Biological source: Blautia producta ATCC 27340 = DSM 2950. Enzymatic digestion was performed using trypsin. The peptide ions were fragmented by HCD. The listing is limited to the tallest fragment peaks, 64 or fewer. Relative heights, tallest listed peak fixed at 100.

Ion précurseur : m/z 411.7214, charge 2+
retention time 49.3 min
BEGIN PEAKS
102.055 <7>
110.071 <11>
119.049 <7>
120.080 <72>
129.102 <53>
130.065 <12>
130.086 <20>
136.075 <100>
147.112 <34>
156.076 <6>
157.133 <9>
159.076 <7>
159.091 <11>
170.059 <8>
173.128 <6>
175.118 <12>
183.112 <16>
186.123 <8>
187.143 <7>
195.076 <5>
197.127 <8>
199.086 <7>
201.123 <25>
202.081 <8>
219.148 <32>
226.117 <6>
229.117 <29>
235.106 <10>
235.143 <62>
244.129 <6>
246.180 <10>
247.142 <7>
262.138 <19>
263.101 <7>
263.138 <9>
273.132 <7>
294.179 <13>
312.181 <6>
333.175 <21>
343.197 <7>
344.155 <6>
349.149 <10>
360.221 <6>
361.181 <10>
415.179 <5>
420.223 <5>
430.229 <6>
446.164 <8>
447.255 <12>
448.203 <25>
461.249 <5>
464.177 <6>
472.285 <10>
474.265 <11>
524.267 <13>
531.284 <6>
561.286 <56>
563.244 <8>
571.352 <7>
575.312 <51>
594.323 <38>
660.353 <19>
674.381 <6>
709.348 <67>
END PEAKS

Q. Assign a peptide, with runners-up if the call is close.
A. IDFSNVK
Conf.: 99%

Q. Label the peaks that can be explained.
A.
| m/z | ion |
|---|---|
| 120.080 | immonium F |
| 709.348 | y6 |
| 129.102 | y1-H2O |
| 594.323 | y5 |
| 147.112 | y1 |
| 229.117 | b2 |
| 201.123 | a2 |
| 130.086 | y1-NH3 |
| 447.255 | y4 |
| 349.149 | internal-FSN |
| 246.180 | y2 |
| 343.197 | y3-NH3 |
| 430.229 | y4-NH3 |
| 360.221 | y3 |
| 464.177 | internal-DFSN |

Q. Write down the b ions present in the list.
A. b2.

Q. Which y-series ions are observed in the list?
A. y1, y2, y3, y4, y5 and y6.